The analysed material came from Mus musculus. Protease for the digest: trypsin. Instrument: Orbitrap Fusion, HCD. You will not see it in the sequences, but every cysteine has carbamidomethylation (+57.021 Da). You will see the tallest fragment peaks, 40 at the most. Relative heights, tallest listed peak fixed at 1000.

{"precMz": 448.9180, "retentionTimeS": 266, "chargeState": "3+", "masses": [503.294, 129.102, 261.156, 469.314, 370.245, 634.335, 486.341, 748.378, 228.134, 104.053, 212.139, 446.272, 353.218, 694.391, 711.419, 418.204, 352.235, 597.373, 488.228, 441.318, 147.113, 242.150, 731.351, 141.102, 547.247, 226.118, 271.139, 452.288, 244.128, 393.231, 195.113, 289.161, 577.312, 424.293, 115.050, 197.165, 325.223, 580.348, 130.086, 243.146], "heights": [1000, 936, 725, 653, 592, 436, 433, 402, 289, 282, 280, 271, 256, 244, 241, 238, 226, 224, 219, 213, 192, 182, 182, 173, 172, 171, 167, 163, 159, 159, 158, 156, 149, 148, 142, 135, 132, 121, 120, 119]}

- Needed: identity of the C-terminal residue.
  The residue is lysine (K).

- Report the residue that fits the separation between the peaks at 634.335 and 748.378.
  gap=114.043; residue=asparagine (N); residue mass=114.043

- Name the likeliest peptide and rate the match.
  #1 KIQVQNMK[GG]NK (confidence 0.99)

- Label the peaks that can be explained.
  147.113 y1 | 261.156 y2 | 503.294 y3 | 634.335 y4 | 748.378 y5 | 370.245 b3 | 469.314 b4 | 597.373 b5 | 711.419 b6 | 129.102 y1-H2O | 130.086 y1-NH3 | 243.146 y2-H2O | 244.128 y2-NH3 | 731.351 y5-NH3 | 352.235 b3-H2O | 353.218 b3-NH3 | 452.288 b4-NH3 | 580.348 b5-NH3 | 694.391 b6-NH3 | 441.318 a4 | 228.134 int QV | 242.150 int IQ | 488.228 int NMK[GG] | 104.053 imm. M

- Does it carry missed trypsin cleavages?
  Total missed: 1 (after K1).

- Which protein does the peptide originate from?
  ATP-binding cassette sub-family C member 2 (Abcc2, Q8VI47), residues 484 to 493 (not unique: other genes encoding it, 1).

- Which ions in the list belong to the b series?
  b3, b4, b5 and b6.

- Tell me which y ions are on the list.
  y1, y2, y3, y4 and y5.